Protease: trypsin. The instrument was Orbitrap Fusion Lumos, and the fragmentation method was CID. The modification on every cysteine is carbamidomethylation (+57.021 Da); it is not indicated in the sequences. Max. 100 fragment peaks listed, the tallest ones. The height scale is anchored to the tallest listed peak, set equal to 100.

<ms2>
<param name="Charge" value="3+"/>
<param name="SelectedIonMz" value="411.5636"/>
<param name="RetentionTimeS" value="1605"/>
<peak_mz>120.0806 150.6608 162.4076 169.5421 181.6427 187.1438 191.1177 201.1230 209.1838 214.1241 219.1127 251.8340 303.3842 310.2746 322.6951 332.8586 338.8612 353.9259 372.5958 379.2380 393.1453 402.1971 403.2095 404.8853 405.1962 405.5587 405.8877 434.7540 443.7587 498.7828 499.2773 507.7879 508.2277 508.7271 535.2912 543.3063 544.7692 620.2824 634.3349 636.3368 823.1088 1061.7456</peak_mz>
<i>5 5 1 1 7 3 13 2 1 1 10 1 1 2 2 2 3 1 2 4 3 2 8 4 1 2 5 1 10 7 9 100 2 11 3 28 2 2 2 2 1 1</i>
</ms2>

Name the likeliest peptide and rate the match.
* FAQEIINKNR	very high, 98%

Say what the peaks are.
| m/z | ion |
|---|---|
| 322.70 | y5²⁺ |
| 379.24 | y6²⁺ |
| 443.76 | y7²⁺ |
| 507.79 | y8²⁺ |
| 338.86 | y8³⁺ |
| 543.31 | y9²⁺ |
| 219.11 | b2 |
| 434.75 | y7-H2O²⁺ |
| 498.78 | y8-H2O²⁺ |
| 499.28 | y8-NH3²⁺ |
| 191.12 | a2 |
| 405.56 | precursor-H2O³⁺ |
| 405.89 | precursor-NH3³⁺ |
| 120.08 | immonium F |